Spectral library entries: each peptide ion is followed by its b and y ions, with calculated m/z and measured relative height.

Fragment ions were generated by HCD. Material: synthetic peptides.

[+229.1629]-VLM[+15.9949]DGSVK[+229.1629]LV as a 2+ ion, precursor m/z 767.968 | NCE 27
	709.4281 | 100 b9++
	831.5501 | 76 y6+
	704.3850 | 66 b4+
	329.2386 | 65 b1+
	652.8860 | 53 b8++
	442.3227 | 28 b2+
	1206.6965 | 17 y9+
	588.4282 | 13 y3+
	946.5771 | 12 y7+
	589.3581 | 10 b3+
	1093.6124 | 8 y8+
	687.4966 | 6 y4+
	848.4385 | 5 b6+
	603.8519 | 3 y9++
	761.4065 | 3 b5+

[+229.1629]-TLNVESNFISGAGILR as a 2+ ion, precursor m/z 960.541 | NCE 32
	331.2179 | 100 b1+
	558.3448 | 91 b3+
	1134.5992 | 91 b8+
	786.4559 | 78 b5+
	175.1190 | 73 y1+
	444.3019 | 65 b2+
	1263.6692 | 60 y12+
	657.4133 | 53 b4+
	1476.7805 | 45 y14+
	673.3992 | 34 y7+
	987.5308 | 32 b7+
	1589.8646 | 32 y15+
	1362.7375 | 28 y13+
	1247.6833 | 25 b9+
	586.3671 | 19 y6+
	933.5516 | 18 y9+
	873.4879 | 17 b6+
	1047.5946 | 17 y10+
	458.3085 | 13 y4+
	288.2030 | 12 y2+
	1519.7954 | 10 b13+
	1745.9635 | 10 b15+
	1334.7153 | 9 b10+
	1462.7739 | 9 b12+
	1391.7368 | 8 b11+
	1632.8794 | 7 b14+
	401.2871 | 4 y3+
	795.4359 | 1 y15++

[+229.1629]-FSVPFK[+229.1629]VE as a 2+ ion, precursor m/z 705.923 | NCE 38
	848.5079 | 100 y5+
	464.2707 | 75 b2+
	563.3391 | 65 b3+
	582.8627 | 40 b6++
	377.2386 | 32 b1+
	632.3969 | 20 b7++
	1034.6084 | 20 y7+
	604.3867 | 16 y3+
	751.4551 | 9 y4+
	947.5764 | 9 y6+
	807.4603 | 5 b5+

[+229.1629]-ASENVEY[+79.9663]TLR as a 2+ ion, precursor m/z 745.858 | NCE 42
	175.1190 | 100 y1+
	631.3249 | 74 b4+
	859.4359 | 41 b6+
	301.2073 | 37 b1+
	730.3933 | 34 b5+
	517.2819 | 28 b3+
	632.2803 | 22 y4+
	288.2030 | 21 y2+
	388.2393 | 19 b2+
	389.2507 | 11 y3+
	1190.5089 | 9 y9+
	974.4343 | 8 y7+
	761.3229 | 7 y5+
	1102.4656 | 6 b7+
	1103.4769 | 4 y8+
	1203.5132 | 2 b8+

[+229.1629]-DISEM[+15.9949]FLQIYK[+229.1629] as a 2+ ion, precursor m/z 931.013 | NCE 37
	345.1971 | 100 b1+
	539.3391 | 81 y2+
	376.2757 | 68 y1+
	674.3558 | 51 b4+
	458.2812 | 39 b2+
	652.4232 | 39 y3+
	545.3132 | 30 b3+
	780.4817 | 28 y4+
	893.5658 | 17 y5+
	821.3912 | 12 b5+
	1040.6342 | 12 y6+
	968.4597 | 9 b6+
	1209.6023 | 7 b8+
	1081.5437 | 6 b7+
	1322.6864 | 3 b9+
	1403.7443 | 1 y9+

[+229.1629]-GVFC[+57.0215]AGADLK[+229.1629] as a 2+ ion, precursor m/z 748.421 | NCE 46
	287.1917 | 100 b1+
	386.2601 | 65 b2+
	489.3598 | 37 y2+
	376.2757 | 33 y1+
	533.3285 | 30 b3+
	693.3591 | 23 b4+
	1007.4818 | 13 b8+
	764.3962 | 9 b5+
	821.4177 | 7 b6+
	732.4453 | 4 y5+
	892.4548 | 4 b7+
	604.3867 | 3 y3+
	675.4238 | 3 y4+

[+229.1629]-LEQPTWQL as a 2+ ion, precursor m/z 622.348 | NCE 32
	600.3555 | 100 b3+
	798.4559 | 99 b5+
	984.5352 | 25 b6+
	472.2969 | 21 b2+
	260.1605 | 20 y2+
	343.2543 | 8 b1+
	697.4082 | 6 b4+
	132.1019 | 5 y1+
	446.2398 | 5 y3+
	644.3402 | 4 y5+
	1112.5938 | 3 b7+

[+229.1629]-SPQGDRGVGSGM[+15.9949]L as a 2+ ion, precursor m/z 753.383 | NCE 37
	317.2022 | 100 b1+
	714.3620 | 43 b5+
	435.7352 | 16 b6++
	542.3136 | 12 b3+
	614.3176 | 11 b11++
	687.8353 | 9 b12++
	792.4033 | 9 y8+
	1189.5630 | 8 y12+
	513.7802 | 7 b8++
	585.8069 | 7 b10++
	279.1373 | 5 y2+
	464.2459 | 5 b7++
	599.3350 | 4 b4+
	132.1019 | 3 y1+
	480.2122 | 3 y5+
	595.2852 | 3 y12++
	870.4631 | 3 b6+
	336.1588 | 2 y3+
	423.1908 | 2 y4+
	1083.5745 | 2 b9+

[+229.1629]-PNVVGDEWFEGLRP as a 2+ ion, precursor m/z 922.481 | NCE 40
	442.2773 | 100 y4+
	1033.5101 | 78 y8+
	940.4937 | 69 b7+
	441.2659 | 67 b2+
	811.4511 | 66 b6+
	540.3343 | 55 b3+
	639.4027 | 45 b4+
	904.4676 | 40 y7+
	1304.6270 | 28 y11+
	1205.5586 | 26 y10+
	1126.5730 | 22 b8+
	116.0706 | 14 y1+
	1148.5371 | 12 y9+
	272.1717 | 11 y2+

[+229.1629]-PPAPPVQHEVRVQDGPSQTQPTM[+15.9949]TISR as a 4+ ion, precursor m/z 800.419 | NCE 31
	821.4186 | 100 y7+
	750.7325 | 32 b19+++
	793.4186 | 29 b20+++
	495.3128 | 25 b3+
	717.0499 | 25 b18+++
	890.4888 | 25 b14++
	411.2129 | 22 y7++
	949.4772 | 19 y8+
	1050.5248 | 19 y9+
	1075.0712 | 19 b18++
	674.3637 | 17 b17+++
	1189.6244 | 17 b20++
	918.9995 | 16 b15++
	916.5453 | 13 b7+
	591.8271 | 12 b9++
	1011.0419 | 12 b17++
	1125.5951 | 12 b19++
	593.9949 | 10 b14+++
	1142.0609 | 10 y20++
	724.3658 | 9 y6+
	832.9753 | 9 b13++
	527.3058 | 7 b8++
	788.4868 | 7 b6+
	175.1190 | 6 y1+
	613.0021 | 6 b15+++
	623.3181 | 6 y5+
	645.3530 | 6 b16+++
	1073.5315 | 6 y19++
	476.2827 | 4 y4+
	1178.5834 | 4 y10+
	1206.0902 | 4 y21++
	525.7661 | 3 y9++
	641.3613 | 3 b10++
	681.8377 | 3 y12++
	719.4119 | 3 b11++
	761.7097 | 3 y20+++
	1265.6155 | 3 y11+

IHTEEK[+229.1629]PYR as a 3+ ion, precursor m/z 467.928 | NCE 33
	576.3165 | 100 y7++
	251.1503 | 39 b2+
	525.7927 | 20 y6++
	175.1190 | 8 y1+
	396.7501 | 8 y4++
	461.2714 | 8 y5++
	644.8460 | 8 y8++
	435.2350 | 5 y3+
	352.1979 | 3 b3+
	614.3322 | 2 b8++